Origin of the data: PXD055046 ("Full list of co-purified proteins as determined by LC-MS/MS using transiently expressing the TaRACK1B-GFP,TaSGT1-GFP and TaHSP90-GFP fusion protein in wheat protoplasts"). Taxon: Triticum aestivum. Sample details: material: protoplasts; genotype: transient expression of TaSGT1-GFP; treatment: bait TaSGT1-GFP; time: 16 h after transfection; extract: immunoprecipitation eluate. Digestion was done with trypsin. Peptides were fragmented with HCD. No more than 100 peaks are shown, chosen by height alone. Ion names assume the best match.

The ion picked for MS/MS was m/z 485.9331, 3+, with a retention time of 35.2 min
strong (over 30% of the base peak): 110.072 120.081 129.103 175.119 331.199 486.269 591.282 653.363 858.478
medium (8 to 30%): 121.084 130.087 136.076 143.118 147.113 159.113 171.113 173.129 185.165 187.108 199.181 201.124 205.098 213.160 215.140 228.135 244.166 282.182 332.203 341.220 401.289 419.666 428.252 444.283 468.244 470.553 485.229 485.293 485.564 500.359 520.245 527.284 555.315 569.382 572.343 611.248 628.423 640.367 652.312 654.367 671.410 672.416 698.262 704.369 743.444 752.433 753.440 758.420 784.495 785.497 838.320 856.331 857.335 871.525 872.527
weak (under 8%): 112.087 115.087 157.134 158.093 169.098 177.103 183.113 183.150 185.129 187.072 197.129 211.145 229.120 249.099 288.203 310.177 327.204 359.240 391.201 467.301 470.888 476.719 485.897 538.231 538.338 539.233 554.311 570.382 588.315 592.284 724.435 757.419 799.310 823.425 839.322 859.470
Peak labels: 129.103 (y1-H2O), 130.087 (y1-NH3), 147.113 (y1), 169.098 (b2-NH3), 244.166 (y2), 327.204 (y3-CH4SO), 391.201 (y3), 467.301 (b5), 520.245 (y4), 527.284 (y5-CH4SO), 538.338 (b6), 591.282 (y5), 592.284 (y5 isotope), 640.367 (y6-CH4SO), 653.363 (b7), 654.367 (b7 isotope), 704.369 (y6), 724.435 (a8), 752.433 (b8), 753.440 (b8 isotope)
Candidates, best first:
#1 KGPALADVLAEM[+15.9949]PK | 99%
Chemical formula: C64H110N16O20S
Explained intensity: 22%
Bonds covered: 9 of 13
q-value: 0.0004
Observed mass: 1454.777 Da
Order not shown by the fragments: K1-L5
Another precursor seems to contribute: VSLVQIPSK [z=2] - 187.108 (b2), 331.199 (y3), 444.283 (y4), 572.343 (y5), 671.410 (y6), 784.495 (y7), 871.525 (y8)